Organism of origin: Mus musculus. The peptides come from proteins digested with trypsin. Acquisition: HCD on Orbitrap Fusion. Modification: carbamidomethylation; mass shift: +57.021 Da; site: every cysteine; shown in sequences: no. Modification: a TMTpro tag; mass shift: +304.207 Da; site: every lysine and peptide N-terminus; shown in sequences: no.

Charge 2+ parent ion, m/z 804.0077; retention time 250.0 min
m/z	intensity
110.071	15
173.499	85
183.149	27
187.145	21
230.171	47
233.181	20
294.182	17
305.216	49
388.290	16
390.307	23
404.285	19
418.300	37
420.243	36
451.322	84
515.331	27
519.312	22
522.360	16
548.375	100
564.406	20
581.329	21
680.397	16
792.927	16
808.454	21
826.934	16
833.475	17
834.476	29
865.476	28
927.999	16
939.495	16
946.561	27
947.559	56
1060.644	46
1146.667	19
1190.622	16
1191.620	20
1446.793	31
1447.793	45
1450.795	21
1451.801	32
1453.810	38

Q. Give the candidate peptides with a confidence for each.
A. DVLSNLIPK
Confidence: secure

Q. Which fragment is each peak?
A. 305.216 whole tag, 420.243 b1, 451.322 y1, 519.312 b2, 548.375 y2, 833.475 b5, 946.561 b6

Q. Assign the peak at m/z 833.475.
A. That peak, m/z 833.475, is b5: the first 5 residues (DVLSN), charge 1+.